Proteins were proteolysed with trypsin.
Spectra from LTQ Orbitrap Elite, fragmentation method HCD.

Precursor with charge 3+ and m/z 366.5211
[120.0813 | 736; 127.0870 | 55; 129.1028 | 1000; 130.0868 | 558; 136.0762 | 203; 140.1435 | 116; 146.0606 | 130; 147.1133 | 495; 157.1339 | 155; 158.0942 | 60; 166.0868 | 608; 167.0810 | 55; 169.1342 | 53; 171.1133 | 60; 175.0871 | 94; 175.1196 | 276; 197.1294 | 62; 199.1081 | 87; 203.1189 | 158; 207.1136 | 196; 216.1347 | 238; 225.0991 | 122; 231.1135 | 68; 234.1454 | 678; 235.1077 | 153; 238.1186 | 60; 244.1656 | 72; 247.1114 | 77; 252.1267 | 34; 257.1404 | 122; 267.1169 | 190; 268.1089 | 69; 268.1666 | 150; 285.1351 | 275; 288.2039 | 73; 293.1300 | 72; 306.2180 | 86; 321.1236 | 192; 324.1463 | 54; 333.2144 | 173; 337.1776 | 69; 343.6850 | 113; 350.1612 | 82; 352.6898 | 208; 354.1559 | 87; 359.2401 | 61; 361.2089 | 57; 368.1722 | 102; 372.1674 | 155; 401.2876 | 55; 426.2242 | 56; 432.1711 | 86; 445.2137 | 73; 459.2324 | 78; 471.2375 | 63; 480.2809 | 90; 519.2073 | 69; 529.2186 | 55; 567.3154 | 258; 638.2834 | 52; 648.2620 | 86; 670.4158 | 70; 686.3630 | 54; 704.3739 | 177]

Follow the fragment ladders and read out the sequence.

For the precursor at m/z 366.5211 in charge state 3+, the neutral mass is 1096.541 Da.

In the y series, reading runs from the C-terminus and begins at water plus a proton (19.018):
y1 147.1133: +128.0955 = K
y2 234.1454: +87.0321 = S
y3 333.2144: +99.0690 = V
y4 480.2809: +147.0665 = F
y5 567.3154: +87.0345 = S
y6 704.3739: +137.0585 = H
Spacing between the final y ion and MH+: 393.17 = a gap of unknown composition

Putting the steps together: [393.17 Da]HSFVSK. This is not a full sequence.

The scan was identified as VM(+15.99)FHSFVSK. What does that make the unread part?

The gap of 393.17 is VM(+15.99)F, calculated 393.172.
The whole peptide comes to 1096.538 Da, against 1096.541 measured.

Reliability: firm, 99%
Fragment ions: 129.1028 (y1-H2O), 120.0813 (imm F), 234.1454 (y2), 130.0868 (y1-NH3), 147.1133 (y1), 567.3154 (y5), 216.1347 (y2-H2O), 352.6898 (y6++), 704.3739 (y6), 333.2144 (y3), 372.1674 (int. FHS), 343.6850 (y6-H2O++), 480.2809 (y4), 354.1559 (int. FHS-H2O), 432.1711 (int. M(+15.99)FH), 247.1114 (b2), 471.2375 (int. HSFV), 426.2242 (y7++), 686.3630 (y6-H2O)